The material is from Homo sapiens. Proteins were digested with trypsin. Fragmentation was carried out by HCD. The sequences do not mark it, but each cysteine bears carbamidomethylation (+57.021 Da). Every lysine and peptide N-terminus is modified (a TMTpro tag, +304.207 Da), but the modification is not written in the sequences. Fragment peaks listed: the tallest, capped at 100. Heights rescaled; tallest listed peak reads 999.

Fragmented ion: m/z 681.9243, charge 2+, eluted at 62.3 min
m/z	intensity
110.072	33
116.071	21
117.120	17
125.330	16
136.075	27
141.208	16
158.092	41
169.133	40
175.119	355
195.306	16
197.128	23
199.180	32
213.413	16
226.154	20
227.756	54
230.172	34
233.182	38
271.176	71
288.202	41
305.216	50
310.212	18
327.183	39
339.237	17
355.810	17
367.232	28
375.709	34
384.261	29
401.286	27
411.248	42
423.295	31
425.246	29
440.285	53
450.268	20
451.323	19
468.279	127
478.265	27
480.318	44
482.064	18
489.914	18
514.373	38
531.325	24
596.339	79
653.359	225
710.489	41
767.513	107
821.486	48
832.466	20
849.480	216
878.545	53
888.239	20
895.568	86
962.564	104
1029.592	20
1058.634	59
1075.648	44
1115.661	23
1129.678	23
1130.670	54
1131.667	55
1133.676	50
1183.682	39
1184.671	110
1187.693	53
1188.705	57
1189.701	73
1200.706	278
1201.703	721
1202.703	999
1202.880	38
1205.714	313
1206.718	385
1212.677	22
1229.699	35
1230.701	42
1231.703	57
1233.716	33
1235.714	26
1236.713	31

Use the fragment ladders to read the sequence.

Taking the precursor at m/z 681.9243 with its charge of 2+, we get a neutral mass of 1361.834 Da.

y series from the C-terminal end, starting value H2O + H+ (19.018):
y1 175.119: +156.101 = R
y2 288.202: +113.083 = L/I
y3 401.286: +113.084 = L/I
y4 514.373: +113.087 = L/I
y6 710.489: +196.116 = possibly P + V
y7 767.513: +57.024 = G
y8 895.568: +128.055 = Q
End of the y ladder to MH+: 467.27 = Y with the terminal +304.21

Start at 1.007 (a proton) and follow the b series from the N-terminus:
b1 468.279: +467.272 = Y with the terminal +304.21
b2 596.339: +128.060 = Q
b3 653.359: +57.020 = G
b5 849.480: +196.121 = possibly P + V
b6 962.564: +113.084 = L/I
b7 1075.648: +113.084 = L/I
Beyond the last b ion, up to the whole peptide (MH+, less water): 269.18 = possibly L/I + R

Result: YQG[gap 196.121]LLLR, incomplete where a mass is shown. Read L as L or I.

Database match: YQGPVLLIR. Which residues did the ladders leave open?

196.121: PV, 196.121 by calculation
The peptide's calculated mass is 1361.836 Da.

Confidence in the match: almost certain
Assignments:
175.119: y1
653.359: b3
849.480: b5
468.279: b1
767.513: y7
962.564: b6
895.568: y8
596.339: b2
271.176: y2-NH3
1058.634: b7-NH3
440.285: a1
878.545: y8-NH3
305.216: tag ion
821.486: a5
1075.648: b7
710.489: y6
288.202: y2
158.092: y1-NH3
514.373: y4
423.295: internal-PVLL
384.261: y7 2+
367.232: internal-GPVL
136.075: Imm-Y
401.286: y3
310.212: internal-PVL